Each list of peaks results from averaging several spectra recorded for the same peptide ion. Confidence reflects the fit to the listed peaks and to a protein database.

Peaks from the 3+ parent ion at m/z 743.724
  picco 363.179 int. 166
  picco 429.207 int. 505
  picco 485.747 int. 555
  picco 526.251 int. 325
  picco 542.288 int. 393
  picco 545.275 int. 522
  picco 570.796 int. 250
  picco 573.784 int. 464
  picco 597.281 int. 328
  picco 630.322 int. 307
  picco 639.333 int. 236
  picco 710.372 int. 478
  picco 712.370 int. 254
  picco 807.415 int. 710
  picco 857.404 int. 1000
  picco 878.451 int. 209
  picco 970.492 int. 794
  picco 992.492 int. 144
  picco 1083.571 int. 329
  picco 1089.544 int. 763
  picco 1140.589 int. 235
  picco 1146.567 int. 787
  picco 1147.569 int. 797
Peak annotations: 363.18 is y3 +ESK; 597.28 is y5 +SF; 807.42 is y7 +PI; 878.45 is y8 +A; 992.49 is y9 +N; 1089.54 is y10 +P; 545.28 is y10++; 1146.57 is y11 +G; 573.78 is y11++; 630.32 is y12++ +I; 526.25 is b7; 639.33 is b8 +I; 710.37 is b9 +A; 857.40 is b10 +M[+15.9949]; 970.49 is b11 +L; 1083.57 is b12 +I; 1140.59 is b13 +G; 1147.57 is y11 13C
Top candidate: PTGGAAAIAM[+15.9949]LIGPNAPISFESK - 99%
Elemental formula: C99H161N25O31S
Calculated mass: 2228.1511 Da
Backbone bonds with an ion: 12 of 22
Order not fixed by the main ion series: P1-A7, P17-I18, S19-F20, E21-K23

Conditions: The sample was taken from Zea mays. Fragmentation was carried out by CID.